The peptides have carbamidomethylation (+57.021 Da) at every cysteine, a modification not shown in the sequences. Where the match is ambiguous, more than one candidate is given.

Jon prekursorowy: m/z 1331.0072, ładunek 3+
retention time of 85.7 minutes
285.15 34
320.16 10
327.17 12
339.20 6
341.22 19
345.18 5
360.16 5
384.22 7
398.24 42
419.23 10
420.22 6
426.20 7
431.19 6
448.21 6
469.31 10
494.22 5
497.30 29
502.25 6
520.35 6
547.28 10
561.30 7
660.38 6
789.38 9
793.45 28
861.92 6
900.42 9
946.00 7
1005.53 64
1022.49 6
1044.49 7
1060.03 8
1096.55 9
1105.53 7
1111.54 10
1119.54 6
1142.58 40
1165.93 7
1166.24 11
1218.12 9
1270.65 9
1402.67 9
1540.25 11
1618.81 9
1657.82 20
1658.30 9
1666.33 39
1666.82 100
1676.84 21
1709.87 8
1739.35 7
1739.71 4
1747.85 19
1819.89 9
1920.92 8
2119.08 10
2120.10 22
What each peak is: [(285.15, "int(QGV)"), (320.16, "int(GVY)"), (341.22, "b3"), (384.22, "int(LAAQ)"), (398.24, "b4"), (497.30, "b5"), (660.38, "b6"), (793.45, "y7"), (1005.53, "y9"), (1060.03, "y20^2"), (1142.58, "y10"), (1270.65, "y11"), (1657.82, "y32-NH3^2"), (1666.33, "y32^2"), (1666.82, "y32^2+i"), (1676.84, "y15"), (1739.35, "y33-NH3^2"), (1747.85, "y16"), (2119.08, "y20"), (2120.10, "y20+i")]
Match: VIQGVYPGVTTSELDELAAQTAASFATQHPDYSILAAR - fairly confident
Modifications: none; Bond coverage: 11 of 37; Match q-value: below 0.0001; Organism: Phaeodactylum tricornutum; Measured neutral mass: 3990.000 Da

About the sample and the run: Sample species: Phaeodactylum tricornutum. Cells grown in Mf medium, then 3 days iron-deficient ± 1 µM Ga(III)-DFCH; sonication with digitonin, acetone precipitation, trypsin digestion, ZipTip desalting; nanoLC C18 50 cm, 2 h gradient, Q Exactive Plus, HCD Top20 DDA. The sample: material: cells. Proteolytic enzyme: trypsin. The instrument in this experiment was Q Exactive Plus.